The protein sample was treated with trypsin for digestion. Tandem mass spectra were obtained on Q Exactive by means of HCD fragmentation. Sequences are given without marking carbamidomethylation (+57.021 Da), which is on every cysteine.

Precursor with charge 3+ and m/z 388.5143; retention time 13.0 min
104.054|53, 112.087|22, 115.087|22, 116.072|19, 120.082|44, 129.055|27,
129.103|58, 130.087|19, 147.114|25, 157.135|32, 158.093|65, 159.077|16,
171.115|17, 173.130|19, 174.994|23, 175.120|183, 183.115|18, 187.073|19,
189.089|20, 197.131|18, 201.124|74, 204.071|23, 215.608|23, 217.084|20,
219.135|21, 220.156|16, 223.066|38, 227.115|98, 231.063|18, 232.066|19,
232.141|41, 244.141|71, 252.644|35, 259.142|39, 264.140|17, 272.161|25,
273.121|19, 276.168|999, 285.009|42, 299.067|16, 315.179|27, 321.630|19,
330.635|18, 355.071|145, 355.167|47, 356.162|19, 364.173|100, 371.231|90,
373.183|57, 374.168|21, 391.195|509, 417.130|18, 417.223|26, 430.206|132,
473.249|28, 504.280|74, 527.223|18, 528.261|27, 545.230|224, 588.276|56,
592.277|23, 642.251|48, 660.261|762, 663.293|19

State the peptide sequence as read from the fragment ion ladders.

Since the precursor at m/z 388.5143 has charge 3+, its neutral mass is 1162.521 Da.

y series, read from the C-terminus, starting from water plus a proton (19.018):
y1 175.120: +156.102 = R
y2 276.168: +101.048 = T
y3 391.195: +115.027 = D
y4 504.280: +113.085 = L/I
Interval from the last y ion to the full peptide (MH+): 659.25 = residues not identified by this step

b series (read from the N-terminus; start 1.007, a proton):
b2 244.141: +243.134 = perhaps D + K, or R + S (order unknown)
b3 315.179: +71.038 = A
b4 430.206: +115.027 = D
b5 545.230: +115.024 = D
b6 660.261: +115.031 = D

So far the sequence reads [243.134]ADDDLDTR, with masses in place of the unread parts. Each L may be isoleucine.

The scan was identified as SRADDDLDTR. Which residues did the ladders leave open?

243.134: SR, 243.133 by calculation
Its calculated mass is 1162.521 Da, and the precursor gives 1162.521.

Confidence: 0.99
Fragment ions:
- 276.17: y2
- 660.26: b6
- 391.20: y3
- 545.23: b5
- 175.12: y1
- 430.21: b4
- 227.12: b2-NH3
- 504.28: y4
- 244.14: b2
- 158.09: b3++
- 373.18: y3-H2O
- 642.25: b6-H2O
- 259.14: y2-NH3
- 252.64: y4++
- 315.18: b3
- 215.61: b4++
- 112.09: imm R-NH3
- 374.17: y3-NH3
- 189.09: internal DT-CO
- 217.08: internal DT
- 187.07: internal AD
- 273.12: b5++
- 321.63: b6-H2O++
- 330.64: b6++
- 231.06: internal DD
- 417.13: internal ADDD
- 527.22: b5-H2O
- 159.08: internal AD-CO